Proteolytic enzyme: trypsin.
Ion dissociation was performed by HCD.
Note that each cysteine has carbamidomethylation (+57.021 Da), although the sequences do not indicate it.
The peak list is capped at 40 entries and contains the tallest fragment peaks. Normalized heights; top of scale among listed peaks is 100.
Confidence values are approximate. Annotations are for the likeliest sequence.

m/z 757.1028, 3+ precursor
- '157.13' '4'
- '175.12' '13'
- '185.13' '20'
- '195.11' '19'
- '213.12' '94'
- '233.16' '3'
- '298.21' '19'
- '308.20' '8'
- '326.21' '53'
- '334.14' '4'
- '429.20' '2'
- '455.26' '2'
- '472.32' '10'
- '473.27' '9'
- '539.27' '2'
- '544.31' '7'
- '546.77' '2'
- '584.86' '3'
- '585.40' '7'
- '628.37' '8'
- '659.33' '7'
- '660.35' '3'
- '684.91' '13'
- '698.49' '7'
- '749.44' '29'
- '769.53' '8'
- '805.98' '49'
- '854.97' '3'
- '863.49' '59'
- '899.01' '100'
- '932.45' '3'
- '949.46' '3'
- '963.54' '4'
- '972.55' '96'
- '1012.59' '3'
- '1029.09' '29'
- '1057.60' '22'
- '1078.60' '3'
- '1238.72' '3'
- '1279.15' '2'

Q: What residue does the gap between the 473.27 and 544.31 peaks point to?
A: A difference of 71.04 is observed; it matches alanine (A), residue mass 71.04.

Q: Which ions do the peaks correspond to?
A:
y16++: 899.01
y17++: 972.55
b2+: 213.12
y15++: 863.49
b3+: 326.21
y14++: 805.98
y18++: 1029.09
y13++: 749.44
y19++: 1057.60
a2+: 185.13
b2-H2O+: 195.11
a3+: 298.21
y12++: 684.91
y1+: 175.12
y4+: 472.32
b4+: 473.27
b3-H2O+: 308.20
y11++: 628.37
y7+: 769.53
b6+: 659.33
y6+: 698.49
b5+: 544.31
y5+: 585.40
int(FAD): 334.14
y17-H2O++: 963.54
y11-NH3+: 1238.72
y10++: 584.86
y15-NH3++: 854.97
b4-H2O+: 455.26
int(ADIE): 429.20

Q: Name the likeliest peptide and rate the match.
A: [Acetyl]-IGLFADIELSRNEALIALLR
Estimated confidence: 0.99
Competing matches: n/a

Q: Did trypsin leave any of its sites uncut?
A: 1 missed: after R11.